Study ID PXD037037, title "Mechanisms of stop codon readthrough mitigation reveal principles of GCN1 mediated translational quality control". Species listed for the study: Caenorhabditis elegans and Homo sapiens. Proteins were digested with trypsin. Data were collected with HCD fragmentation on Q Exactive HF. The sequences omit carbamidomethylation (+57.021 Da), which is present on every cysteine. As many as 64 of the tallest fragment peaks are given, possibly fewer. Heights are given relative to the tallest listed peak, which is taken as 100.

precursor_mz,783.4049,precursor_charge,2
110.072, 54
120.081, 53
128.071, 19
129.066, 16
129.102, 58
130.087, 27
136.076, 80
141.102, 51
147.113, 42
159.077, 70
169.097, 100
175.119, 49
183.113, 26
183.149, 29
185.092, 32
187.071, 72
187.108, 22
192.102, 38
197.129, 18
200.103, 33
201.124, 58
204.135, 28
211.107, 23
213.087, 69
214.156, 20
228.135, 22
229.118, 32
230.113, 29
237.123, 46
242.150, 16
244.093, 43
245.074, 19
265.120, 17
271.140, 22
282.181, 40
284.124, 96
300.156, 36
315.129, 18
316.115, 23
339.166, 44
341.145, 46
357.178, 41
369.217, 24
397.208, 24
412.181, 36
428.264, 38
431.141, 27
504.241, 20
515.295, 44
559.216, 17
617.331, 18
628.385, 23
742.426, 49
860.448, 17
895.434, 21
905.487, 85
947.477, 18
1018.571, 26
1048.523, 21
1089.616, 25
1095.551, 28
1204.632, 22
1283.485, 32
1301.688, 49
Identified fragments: 136.076 is imm. Y, 175.119 is y1, 237.123 is a2, 265.120 is b2, 284.124 is internal PDA, 300.156 is internal DAL, 397.208 is internal PDAL, 428.264 is y4, 515.295 is y5, 628.385 is y6, 742.426 is y7, 905.487 is y8, 1018.571 is y9, 1089.616 is y10, 1204.632 is y11, 1301.688 is y12
First choice: YTPDALYNLSPGVR (very strong)
Modified residues: none; Formula: C71H108N18O22; Theoretical neutral mass: 1564.7886 Da; Error: +4.3 ppm; Protein: phenylalanine--tRNA ligase (fars-2, G5ECI8); Residues: 56-69; Order taken from the database: Y1-T2, P11-V13